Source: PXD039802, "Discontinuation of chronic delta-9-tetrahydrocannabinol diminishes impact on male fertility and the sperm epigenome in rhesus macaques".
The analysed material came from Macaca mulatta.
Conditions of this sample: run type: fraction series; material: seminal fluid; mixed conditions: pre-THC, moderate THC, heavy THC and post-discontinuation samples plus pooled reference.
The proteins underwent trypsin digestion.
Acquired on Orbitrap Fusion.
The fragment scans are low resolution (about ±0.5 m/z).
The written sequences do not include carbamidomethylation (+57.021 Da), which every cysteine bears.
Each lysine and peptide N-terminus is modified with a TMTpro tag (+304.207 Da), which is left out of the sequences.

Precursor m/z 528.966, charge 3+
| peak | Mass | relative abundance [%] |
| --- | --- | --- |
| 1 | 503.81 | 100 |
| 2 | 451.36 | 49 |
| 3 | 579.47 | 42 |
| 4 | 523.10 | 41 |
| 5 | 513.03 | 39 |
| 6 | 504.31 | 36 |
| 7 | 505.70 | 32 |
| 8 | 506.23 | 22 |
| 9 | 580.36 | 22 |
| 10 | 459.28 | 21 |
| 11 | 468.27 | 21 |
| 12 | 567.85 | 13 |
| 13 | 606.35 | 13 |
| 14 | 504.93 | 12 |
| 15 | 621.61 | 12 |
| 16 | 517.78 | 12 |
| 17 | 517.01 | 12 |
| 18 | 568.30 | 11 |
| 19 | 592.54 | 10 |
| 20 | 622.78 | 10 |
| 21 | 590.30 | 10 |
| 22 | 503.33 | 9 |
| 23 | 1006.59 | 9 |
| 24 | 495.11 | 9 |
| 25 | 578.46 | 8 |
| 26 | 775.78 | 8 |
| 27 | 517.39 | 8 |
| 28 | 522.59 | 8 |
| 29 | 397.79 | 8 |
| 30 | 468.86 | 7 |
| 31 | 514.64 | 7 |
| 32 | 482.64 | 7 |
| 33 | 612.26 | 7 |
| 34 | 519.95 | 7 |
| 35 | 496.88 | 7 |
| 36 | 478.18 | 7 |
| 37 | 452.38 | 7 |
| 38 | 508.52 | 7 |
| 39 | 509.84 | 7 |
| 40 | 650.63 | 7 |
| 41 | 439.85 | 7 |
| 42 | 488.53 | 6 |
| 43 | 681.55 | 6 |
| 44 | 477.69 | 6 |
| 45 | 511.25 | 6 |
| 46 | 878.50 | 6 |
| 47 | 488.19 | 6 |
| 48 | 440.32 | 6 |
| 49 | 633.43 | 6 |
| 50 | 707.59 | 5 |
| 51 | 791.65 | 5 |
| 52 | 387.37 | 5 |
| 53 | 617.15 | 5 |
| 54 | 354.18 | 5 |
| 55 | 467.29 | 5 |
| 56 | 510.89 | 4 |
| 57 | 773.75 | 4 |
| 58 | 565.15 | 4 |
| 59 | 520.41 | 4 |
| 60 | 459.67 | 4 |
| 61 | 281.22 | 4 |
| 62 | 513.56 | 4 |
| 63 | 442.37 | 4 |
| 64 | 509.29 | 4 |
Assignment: EQASASGAQK
Certainty: very strong, 99%
Mods: only the fixed ones
Formula: C54[13C]14H115N15[15N]4O23
Matched intensity: 39%
Bonds covered: 5 of 9
Observed mass: 1583.876 Da
Stretches of unproven order: E1-A5
Peaks accounted for: 503.81 (b8 2+) | 451.36 (y1) | 579.47 (y2) | 523.10 (p-H2O 3+) | 459.28 (b7-H2O 2+) | 1006.59 (b8) | 495.11 (b8-H2O 2+) | 397.79 (y5 2+) | 452.38 (y1 isotope) | 650.63 (y3) | 439.85 (b6 2+) | 878.50 (b6) | 707.59 (y4) | 791.65 (b5)